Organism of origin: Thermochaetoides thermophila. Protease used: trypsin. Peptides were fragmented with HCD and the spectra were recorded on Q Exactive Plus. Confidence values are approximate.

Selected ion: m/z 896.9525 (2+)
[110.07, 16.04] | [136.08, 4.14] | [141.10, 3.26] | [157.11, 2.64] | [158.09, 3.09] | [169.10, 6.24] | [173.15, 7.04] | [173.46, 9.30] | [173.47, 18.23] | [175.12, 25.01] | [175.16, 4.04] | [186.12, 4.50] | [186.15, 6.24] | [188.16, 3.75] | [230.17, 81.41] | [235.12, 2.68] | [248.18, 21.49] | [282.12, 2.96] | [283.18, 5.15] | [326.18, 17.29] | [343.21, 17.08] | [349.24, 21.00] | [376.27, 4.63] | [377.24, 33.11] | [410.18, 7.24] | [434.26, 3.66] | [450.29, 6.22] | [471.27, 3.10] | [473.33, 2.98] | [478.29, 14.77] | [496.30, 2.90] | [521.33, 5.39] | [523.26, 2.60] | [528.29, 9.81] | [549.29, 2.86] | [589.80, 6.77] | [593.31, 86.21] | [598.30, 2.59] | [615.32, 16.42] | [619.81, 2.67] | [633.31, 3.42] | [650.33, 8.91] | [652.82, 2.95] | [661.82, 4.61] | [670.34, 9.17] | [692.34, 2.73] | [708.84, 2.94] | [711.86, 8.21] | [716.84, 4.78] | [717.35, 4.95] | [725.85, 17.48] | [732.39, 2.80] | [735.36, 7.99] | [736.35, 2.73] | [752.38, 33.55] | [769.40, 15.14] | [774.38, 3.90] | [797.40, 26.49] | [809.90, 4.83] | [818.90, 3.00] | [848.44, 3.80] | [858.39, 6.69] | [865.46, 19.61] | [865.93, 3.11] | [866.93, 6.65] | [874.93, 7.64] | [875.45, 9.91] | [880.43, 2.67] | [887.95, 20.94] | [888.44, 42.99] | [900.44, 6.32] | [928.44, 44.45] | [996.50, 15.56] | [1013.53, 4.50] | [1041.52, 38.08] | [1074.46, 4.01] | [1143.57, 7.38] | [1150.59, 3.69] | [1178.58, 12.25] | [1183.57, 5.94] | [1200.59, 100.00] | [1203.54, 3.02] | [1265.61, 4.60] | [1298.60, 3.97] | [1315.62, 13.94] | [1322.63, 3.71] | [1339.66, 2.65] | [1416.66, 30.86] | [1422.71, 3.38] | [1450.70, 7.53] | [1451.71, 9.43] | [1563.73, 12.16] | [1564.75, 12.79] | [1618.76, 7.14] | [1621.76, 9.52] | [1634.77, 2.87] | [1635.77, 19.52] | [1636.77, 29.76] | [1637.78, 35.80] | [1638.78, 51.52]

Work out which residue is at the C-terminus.
R, that is, arginine.

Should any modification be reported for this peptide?
Yes, record a TMT 6/10/11-plex tag on the N-terminus.

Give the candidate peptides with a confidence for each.
[+229.1629]-FTDGFMIHSGQPAR (99%)

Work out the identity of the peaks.
Imm-H at 110.07, PA-CO internal at 141.10, y1-H2O at 157.11, y1-NH3 at 158.09, PA internal at 169.10, y1 at 175.12, intact tag at 230.17, HSG internal at 282.12, y3-NH3 at 326.18, y3 at 343.21, a1 at 349.24, b1 at 377.24, HSGQ internal at 410.18, a2 at 450.29, y4 at 471.27, b2 at 478.29, y5 at 528.29, b8++ at 589.80, b3 at 593.31, y6-NH3 at 598.30, y6 at 615.32, b9++ at 633.31, b4 at 650.33, b10-H2O++ at 652.82, b10++ at 661.82, y13++ at 708.84, b11-H2O++ at 716.84, b11-NH3++ at 717.35, b11++ at 725.85, y7-NH3 at 735.36, y7 at 752.38, a5 at 769.40, b12++ at 774.38, b5 at 797.40, b13++ at 809.90, y8-NH3 at 848.44, y8 at 865.46, p-H2O++ at 887.95, p-NH3++ at 888.44, a6 at 900.44, b6 at 928.44, y9 at 996.50, a7 at 1013.53, b7 at 1041.52, y10 at 1143.57, a8 at 1150.59, b8 at 1178.58, y11-NH3 at 1183.57, y11 at 1200.59, b9 at 1265.61, y12-NH3 at 1298.60, y12 at 1315.62, b10 at 1322.63, y13 at 1416.66, a11 at 1422.71, b11 at 1450.70, b11 isotope at 1451.71

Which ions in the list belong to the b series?
b1, b2, b3, b4, b5, b6, b7, b8, b9, b10, b11, b12 and b13.

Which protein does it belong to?
40S ribosomal protein S3 (CTHT_0026360, G0S6I7, Chaetomium thermophilum), residues 155 to 168.

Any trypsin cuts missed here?
None.

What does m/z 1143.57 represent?
The peak at m/z 1143.57 belongs to y10, i.e. the last 10 residues (FMIHSGQPAR), charge 1+.